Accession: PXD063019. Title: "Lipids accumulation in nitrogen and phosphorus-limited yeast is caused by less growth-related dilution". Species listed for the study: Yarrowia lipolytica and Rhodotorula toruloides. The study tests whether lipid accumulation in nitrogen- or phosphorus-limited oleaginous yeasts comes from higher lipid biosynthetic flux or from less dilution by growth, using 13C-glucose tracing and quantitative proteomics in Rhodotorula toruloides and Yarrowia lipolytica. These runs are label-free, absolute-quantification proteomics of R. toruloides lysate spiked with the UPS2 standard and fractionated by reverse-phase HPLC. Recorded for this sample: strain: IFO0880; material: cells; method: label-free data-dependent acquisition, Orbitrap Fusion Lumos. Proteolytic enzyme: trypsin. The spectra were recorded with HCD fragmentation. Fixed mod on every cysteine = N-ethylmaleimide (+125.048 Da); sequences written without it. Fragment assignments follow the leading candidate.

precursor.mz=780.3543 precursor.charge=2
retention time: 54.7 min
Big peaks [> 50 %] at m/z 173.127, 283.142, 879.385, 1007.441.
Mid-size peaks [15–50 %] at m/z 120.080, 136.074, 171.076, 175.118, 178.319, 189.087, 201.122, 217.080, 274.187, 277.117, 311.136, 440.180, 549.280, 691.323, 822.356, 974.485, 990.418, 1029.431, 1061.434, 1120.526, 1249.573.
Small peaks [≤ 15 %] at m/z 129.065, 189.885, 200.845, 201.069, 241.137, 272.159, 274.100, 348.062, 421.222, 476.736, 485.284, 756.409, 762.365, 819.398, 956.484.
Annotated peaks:
| m/z | ion |
|---|---|
| 691.323 | y_6 |
| 822.356 | y_7 |
| 879.385 | y_8 |
| 1007.441 | y_9 |
| 1120.526 | y_10 |
| 1249.573 | y_11 |
| 311.136 | b_2 |
| 440.180 | b_3 |
| 201.122 | y_2-NH3 |
| 990.418 | y_9-NH3 |
| 283.142 | a_2 |
| 189.087 | internal-SE-CO |
| 217.080 | internal-SE |
| 277.117 | internal-FE |
| 120.080 | Imm-F |
| 136.074 | Imm-Y |
Suggested sequence: YFELQGMSEQEAK, very strong, 99%
Modifications: none
Molecular formula: C68H102N16O24S
Share of listed intensity explained: 58%
Cleavages seen: 6 of 12
Order taken from the database: Y1-F2, S8-K13